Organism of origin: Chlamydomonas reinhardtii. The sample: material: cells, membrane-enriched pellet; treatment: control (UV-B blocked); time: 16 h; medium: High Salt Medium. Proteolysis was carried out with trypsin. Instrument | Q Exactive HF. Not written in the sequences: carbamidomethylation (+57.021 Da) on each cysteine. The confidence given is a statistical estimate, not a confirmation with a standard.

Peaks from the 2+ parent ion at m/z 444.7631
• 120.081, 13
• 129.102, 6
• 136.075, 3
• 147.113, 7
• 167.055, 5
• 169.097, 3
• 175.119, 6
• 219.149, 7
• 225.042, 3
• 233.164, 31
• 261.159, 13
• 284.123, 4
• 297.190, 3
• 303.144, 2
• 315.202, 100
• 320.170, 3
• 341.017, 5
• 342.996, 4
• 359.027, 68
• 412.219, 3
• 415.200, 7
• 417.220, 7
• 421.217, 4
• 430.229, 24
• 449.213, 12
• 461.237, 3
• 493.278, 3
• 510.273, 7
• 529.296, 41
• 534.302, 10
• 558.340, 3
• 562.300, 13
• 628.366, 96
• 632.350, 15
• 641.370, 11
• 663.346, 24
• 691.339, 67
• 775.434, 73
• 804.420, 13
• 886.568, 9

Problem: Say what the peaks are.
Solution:
mz,ion
120.081,immonium F
129.102,y1-H2O
147.113,y1
169.097,int PA
233.164,a2
261.159,b2
284.123,int DPA
297.190,y3-H2O
315.202,y3
412.219,y4-H2O
430.229,y4
461.237,int FVVD
529.296,y5
628.366,y6
775.434,y7

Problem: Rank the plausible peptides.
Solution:
- IFVVDPAK (high)

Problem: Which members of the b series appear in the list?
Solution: b2.

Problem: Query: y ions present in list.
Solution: y1, y3, y4, y5, y6 and y7.

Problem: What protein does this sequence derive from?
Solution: CBS domain-containing protein (CHLRE_12g528000v5, A8J5B8), residues 151 to 158.

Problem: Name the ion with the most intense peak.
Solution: The ion y3 gives the peak at m/z 315.202; it corresponds to the last 3 residues (PAK), charge 1+.